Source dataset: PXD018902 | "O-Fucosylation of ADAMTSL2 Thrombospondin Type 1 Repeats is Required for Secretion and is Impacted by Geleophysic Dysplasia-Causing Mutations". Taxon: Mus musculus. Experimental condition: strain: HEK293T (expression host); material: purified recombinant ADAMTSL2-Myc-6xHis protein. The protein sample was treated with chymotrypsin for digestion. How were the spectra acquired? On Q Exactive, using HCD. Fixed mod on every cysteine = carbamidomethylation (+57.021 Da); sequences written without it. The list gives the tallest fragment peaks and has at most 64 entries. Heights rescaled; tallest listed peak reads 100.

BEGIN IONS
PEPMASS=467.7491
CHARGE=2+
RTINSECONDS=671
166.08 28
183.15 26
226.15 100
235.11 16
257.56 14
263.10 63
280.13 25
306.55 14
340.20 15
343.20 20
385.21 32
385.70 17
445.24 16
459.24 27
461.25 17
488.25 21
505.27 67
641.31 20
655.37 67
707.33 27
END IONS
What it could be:
1. KVDSPKNF, probability 0.99
Elemental formula: C42H67N11O13 | Mass error: -8.9 ppm | Explained intensity: 78% | Backbone bonds with an ion: 5 of 7 | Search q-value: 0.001 | From protein: ADAMTS-like protein 2 (Adamtsl2, Q7TSK7) | Protein positions: 270-277 | Precursor neutral mass: 933.484 Da
Ions assigned: y1+ +F at 166.08 | y2+ +N at 280.13 | y4+ +PK at 505.27 | y6+ +DS at 707.33 | b3+ +KVD at 343.20 | b6+ +SPK at 655.37 | b7++ +N at 385.21 | y2-NH3+ at 263.10 | y4-NH3+ at 488.25 | prec-NH3++ at 459.24 | int(PK) at 226.15 | int(PKN) at 340.20